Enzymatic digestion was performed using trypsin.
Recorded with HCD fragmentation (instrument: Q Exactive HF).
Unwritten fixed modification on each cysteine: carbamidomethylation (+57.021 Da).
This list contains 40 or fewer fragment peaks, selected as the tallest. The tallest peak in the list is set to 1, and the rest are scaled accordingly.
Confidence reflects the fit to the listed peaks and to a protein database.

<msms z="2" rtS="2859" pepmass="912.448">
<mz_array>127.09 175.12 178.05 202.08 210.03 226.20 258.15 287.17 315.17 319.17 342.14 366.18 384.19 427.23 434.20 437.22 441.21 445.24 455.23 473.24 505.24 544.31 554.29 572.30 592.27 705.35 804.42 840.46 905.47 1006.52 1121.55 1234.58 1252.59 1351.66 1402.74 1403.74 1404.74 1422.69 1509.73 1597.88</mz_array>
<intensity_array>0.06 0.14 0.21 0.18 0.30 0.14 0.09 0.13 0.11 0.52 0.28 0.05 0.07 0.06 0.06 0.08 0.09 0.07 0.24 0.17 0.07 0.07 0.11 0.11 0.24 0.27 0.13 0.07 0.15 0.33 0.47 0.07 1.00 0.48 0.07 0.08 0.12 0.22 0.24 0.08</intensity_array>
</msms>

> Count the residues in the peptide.
It has 19 residues.

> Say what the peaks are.
y12 (1252.59) | y3 (319.17) | y13 (1351.66) | y11 (1121.55) | y10 (1006.52) | y7 (705.35) | y15 (1509.73) | b6-H2O (455.23) | y6 (592.27) | y14 (1422.69) | b3 (202.08) | b6 (473.24) | y9 (905.47) | y1 (175.12) | a4 (287.17) | y8 (804.42) | b7-H2O (554.29) | b7 (572.30) | b4 (315.17) | GLS internal (258.15) | y12-H2O (1234.58) | b5-H2O (384.19) | y5 (505.24) | a6 (445.24) | a7 (544.31) | y4 (434.20)

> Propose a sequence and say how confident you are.
SGGLSAVMDTTVLSADGSR
Assignment confidence: very high

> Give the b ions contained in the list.
b3, b4, b6 and b7.

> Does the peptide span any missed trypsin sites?
No.